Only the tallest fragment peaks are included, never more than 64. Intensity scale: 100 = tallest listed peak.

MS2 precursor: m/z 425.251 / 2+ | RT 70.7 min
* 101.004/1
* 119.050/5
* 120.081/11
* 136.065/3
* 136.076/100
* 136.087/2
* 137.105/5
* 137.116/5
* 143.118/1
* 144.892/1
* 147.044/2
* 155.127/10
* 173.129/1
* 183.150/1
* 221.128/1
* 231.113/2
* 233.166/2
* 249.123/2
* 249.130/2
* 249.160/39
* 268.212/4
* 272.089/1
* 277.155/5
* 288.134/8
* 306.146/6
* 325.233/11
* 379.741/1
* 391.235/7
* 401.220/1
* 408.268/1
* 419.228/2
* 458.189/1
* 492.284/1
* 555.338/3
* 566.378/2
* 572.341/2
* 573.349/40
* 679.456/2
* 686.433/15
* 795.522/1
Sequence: YLFTGLK(+8.01), 0.99
Mods: a heavy SILAC label on K7
Theoretical neutral mass: 848.4887 Da
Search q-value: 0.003
Protein match: Ubiquitin carboxyl-terminal hydrolase 14 (USP14, P54578)
Taxon: Homo sapiens
Precursor neutral mass: 848.487 Da
Residues the ladder does not order: F3-T4
Ions assigned:
* 101.004/1 (?)
* 119.050/5 (?)
* 120.081/11 (immonium F)
* 136.065/3 (?)
* 136.076/100 (immonium Y)
* 136.087/2 (?)
* 137.105/5 (?)
* 137.116/5 (y1-H2O)
* 143.118/1 (?)
* 144.892/1 (?)
* 147.044/2 (?)
* 155.127/10 (y1)
* 173.129/1 (?)
* 183.150/1 (?)
* 221.128/1 (int FT-CO)
* 231.113/2 (int FT-H2O)
* 233.166/2 (?)
* 249.123/2 (int FT)
* 249.130/2 (?)
* 249.160/39 (a2)
* 268.212/4 (y2)
* 272.089/1 (?)
* 277.155/5 (b2)
* 288.134/8 (int FTG-H2O)
* 306.146/6 (int FTG)
* 325.233/11 (y3)
* 379.741/1 (?)
* 391.235/7 (?)
* 401.220/1 (?)
* 408.268/1 (y4-H2O)
* 419.228/2 (int LFTG)
* 458.189/1 (?)
* 492.284/1 (?)
* 555.338/3 (y5-H2O)
* 566.378/2 (?)
* 572.341/2 (?)
* 573.349/40 (y5)
* 679.456/2 (?)
* 686.433/15 (y6)
* 795.522/1 (?)

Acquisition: The material is from Homo sapiens. Experimental condition: strain: MKN-45; material: cells; health: stomach cancer; fraction: fraction 7. The sample was digested using trypsin. Which instrument and fragmentation? Q Exactive and HCD.